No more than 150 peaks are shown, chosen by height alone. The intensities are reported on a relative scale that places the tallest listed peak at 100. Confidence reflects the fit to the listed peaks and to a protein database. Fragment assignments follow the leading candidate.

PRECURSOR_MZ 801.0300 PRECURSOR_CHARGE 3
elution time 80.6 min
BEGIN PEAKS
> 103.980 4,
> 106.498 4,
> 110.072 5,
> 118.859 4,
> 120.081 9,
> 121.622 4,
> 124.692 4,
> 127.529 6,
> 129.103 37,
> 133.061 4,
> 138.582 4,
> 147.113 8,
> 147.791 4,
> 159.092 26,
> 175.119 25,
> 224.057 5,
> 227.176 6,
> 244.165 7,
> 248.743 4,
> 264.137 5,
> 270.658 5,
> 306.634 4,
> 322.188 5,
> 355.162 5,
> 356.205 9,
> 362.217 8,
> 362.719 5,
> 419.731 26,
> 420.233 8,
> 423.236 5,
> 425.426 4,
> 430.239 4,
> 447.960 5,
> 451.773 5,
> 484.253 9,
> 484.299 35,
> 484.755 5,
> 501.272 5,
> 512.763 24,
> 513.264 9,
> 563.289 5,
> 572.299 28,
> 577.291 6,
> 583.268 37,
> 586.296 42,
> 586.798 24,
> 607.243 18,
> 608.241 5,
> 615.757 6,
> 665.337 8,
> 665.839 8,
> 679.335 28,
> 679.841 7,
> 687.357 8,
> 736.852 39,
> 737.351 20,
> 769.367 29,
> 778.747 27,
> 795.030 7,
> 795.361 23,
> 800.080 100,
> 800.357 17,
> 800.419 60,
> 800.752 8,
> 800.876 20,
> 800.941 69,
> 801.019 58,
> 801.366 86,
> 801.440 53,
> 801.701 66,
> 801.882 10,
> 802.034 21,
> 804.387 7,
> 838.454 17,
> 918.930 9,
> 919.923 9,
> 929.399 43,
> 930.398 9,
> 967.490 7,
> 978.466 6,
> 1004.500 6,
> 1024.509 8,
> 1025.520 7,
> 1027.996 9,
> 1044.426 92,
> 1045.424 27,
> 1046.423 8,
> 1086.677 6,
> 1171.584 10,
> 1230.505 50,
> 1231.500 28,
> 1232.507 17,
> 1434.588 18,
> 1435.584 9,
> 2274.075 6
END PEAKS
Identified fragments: 175.119 y1; 322.188 y2; 423.236 y3; 583.268 y4; 769.367 y6; 929.399 y7; 1044.426 y8; 1230.505 y9; 615.757 y9++; 1434.588 y11; 356.205 b3; 484.299 b4; 362.217 b7++; 838.454 b8; 419.731 b8++; 967.490 b9; 484.253 b9++; 512.763 b10++; 1171.584 b11; 586.296 b11++; 679.335 b12++; 736.852 b13++; 607.243 y9-NH3++; 577.291 b11-H2O++; 795.030 p-H2O+++; 795.361 p-NH3+++; 355.162 int(PAAD); 120.081 imm F; 159.092 imm W; 362.719 b7++ M+1; 420.233 b8++ M+1; 484.755 b9++ M+1; 513.264 b10++ M+1; 586.798 b11++ M+1; 679.841 b12++ M+1; 737.351 b13++ M+1; 930.398 y7 M+1; 1045.424 y8 M+1; 1046.423 y8 M+2; 1231.500 y9 M+1; 1232.507 y9 M+2; 1435.584 y11 M+1
Peptide call: RQAKPAADEGFWDC[Carbamidomethyl]SVC[Carbamidomethyl]TFR (0.99)
Chemical formula: C103H153N31O32S2; Calculated monoisotopic mass: 2400.0739 Da; Share of listed intensity explained: 49%; Cleavages seen: 14 of 19; Organism: Homo sapiens

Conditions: organism=Homo sapiens. Conditions of this sample: strain: K562; material: cytoplasmic fraction; extract: total protein; method: nanoLC-MS/MS Q Exactive Plus, data-dependent; fraction: unfractionated. Cleaved with trypsin. The fragmentation method was HCD.